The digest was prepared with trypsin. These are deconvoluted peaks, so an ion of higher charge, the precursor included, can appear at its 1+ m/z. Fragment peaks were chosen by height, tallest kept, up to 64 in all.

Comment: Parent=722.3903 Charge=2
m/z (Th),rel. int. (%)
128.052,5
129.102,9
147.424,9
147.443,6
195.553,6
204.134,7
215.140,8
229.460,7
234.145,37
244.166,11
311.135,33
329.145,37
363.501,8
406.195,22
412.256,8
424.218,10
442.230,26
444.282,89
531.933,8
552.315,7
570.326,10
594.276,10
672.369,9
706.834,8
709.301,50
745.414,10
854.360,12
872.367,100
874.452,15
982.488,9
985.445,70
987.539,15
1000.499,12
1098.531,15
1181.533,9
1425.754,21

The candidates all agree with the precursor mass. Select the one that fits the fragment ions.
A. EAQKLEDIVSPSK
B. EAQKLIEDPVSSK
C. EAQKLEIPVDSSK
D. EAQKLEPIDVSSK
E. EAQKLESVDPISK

Best fit: E
Counting the matched b and y ions gives 6 for A, 5 for B, 6 for C, 6 for D and 8 for E.

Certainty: 99%
Ion assignments: 444.282: y4, 234.145: y2, 329.145: b3, 311.135: b3-H2O, 987.539: y9, 874.452: y8, 1000.499: b9, 745.414: y7, 570.326: b5, 129.102: y1-H2O, 982.488: b9-H2O, 552.315: b5-H2O